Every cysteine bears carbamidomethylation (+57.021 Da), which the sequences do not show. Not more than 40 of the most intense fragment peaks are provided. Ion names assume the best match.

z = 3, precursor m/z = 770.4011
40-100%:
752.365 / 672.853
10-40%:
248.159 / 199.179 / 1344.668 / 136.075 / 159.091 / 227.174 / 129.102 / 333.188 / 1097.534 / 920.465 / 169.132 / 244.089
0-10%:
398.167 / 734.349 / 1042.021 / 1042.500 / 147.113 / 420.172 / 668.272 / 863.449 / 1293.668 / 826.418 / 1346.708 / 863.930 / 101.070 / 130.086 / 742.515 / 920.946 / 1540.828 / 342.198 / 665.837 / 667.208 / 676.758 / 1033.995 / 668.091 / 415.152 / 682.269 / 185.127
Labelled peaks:
| m/z | ion |
|---|---|
| 147.113 | y1 |
| 248.159 | y2 |
| 672.853 | y12(2+) |
| 1540.828 | y14 |
| 863.449 | y16(2+) |
| 920.465 | y17(2+) |
| 1042.021 | y19(2+) |
| 227.174 | b2 |
| 342.198 | b3 |
| 1344.668 | b13 |
| 129.102 | y1-H2O |
| 130.086 | y1-NH3 |
| 826.418 | y15-NH3(2+) |
| 752.365 | b7-NH3 |
| 199.179 | a2 |
| 101.070 | immonium Q |
Possible sequences:
#1 LLDQNGQPVPNAPVRFEADTK	0.90
Chemical formula: C101H161N29O33
Error: +0.1 ppm
Protein match: Uncharacterized protein YlqB (ylqB, O31737)
Position in protein: 69-89
Neutral mass: 2308.181 Da

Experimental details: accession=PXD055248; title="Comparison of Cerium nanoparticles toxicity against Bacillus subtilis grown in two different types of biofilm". The specimen is from Bacillus subtilis. Sample details: strain: NCIB3610. The proteins underwent trypsin digestion. MS used: Q Exactive.